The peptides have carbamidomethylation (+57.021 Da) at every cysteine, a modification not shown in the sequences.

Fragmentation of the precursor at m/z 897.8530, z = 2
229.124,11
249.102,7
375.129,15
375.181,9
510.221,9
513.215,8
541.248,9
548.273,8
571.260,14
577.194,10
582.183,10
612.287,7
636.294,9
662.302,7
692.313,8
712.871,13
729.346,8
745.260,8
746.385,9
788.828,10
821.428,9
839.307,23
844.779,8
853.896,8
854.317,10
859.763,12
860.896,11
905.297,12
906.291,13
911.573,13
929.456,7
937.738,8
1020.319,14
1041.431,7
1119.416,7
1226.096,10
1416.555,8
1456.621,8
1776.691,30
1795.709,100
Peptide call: (pyro)-QHMSDYCDVEDDAVK (90%)
Molecular formula: C73H107N19O30S2
Mass error: +2.3 ppm
Intensity explained: 8%
Cleavages seen: 4 of 14
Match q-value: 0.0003
Species: Mus musculus
Order taken from the database: Q1-H2, M3-Y6, V9-K15
Annotation:
1020.319 → b(8)+
905.297 → b(7)+
745.260 → b(6)+
249.102 → b(2)+

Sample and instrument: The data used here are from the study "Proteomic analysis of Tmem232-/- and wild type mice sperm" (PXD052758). Organism(s): Mus musculus. The peptides result from digestion with trypsin. Measurements were performed with timsTOF Pro as the instrument. The peak lists were processed by MaxQuant, which moves fragments of known charge to their 1+ m/z.